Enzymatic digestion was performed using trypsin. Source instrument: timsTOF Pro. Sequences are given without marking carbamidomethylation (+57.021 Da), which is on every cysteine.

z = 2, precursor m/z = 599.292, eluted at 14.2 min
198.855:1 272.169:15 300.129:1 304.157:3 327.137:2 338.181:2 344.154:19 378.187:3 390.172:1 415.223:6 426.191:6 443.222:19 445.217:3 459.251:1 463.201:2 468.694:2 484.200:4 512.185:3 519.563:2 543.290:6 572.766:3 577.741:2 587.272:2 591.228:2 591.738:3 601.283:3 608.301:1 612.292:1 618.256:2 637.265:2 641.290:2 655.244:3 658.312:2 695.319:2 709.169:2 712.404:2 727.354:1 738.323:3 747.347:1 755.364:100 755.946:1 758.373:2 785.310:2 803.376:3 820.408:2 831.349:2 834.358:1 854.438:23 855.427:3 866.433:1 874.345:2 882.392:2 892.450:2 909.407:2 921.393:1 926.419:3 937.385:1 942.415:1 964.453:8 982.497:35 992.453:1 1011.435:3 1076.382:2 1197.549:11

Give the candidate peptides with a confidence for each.
SQQVPDVGDPR
Match confidence: 99%

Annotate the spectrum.
  272.169 y2
  543.290 y5
  658.312 y6
  755.364 y7
  378.187 y7^2
  854.438 y8
  982.497 y9
  344.154 b3
  443.222 b4
  926.419 b9
  641.290 y6-NH3
  426.191 b4-NH3
  909.407 b9-NH3
  484.200 internal PDVGD

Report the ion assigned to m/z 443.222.
m/z 443.222, ion b4, the first 4 residues (SQQV), charge 1+.

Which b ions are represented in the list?
b3, b4 and b9.

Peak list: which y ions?
y2, y5, y6, y7, y8 and y9.